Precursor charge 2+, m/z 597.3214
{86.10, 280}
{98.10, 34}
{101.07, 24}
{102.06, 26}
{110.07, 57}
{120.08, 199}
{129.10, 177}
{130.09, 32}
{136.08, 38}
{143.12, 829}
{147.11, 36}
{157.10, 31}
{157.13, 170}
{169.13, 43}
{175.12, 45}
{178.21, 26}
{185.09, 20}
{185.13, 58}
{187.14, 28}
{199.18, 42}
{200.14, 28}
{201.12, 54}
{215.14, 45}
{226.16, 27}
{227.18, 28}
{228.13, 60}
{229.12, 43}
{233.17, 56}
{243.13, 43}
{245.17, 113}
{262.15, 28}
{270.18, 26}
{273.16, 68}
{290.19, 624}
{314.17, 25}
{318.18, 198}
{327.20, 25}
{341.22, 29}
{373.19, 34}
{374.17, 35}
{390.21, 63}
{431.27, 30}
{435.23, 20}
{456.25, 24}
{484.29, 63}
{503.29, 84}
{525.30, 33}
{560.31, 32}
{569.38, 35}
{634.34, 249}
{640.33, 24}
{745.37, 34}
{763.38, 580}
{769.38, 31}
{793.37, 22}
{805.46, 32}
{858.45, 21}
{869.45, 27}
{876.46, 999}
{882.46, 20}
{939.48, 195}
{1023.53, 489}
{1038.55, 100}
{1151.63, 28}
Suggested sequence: unknown

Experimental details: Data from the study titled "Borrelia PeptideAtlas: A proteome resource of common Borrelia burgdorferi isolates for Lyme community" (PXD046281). The sample material stems from Borreliella burgdorferi. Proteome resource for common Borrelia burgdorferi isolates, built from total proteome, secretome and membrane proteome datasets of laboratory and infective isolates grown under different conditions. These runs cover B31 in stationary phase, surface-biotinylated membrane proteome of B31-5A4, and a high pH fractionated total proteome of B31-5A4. Experimental condition: run type: fraction series; strain: B31-5A4; extract: total proteome, high pH reversed-phase fractionation; fraction: fraction 7.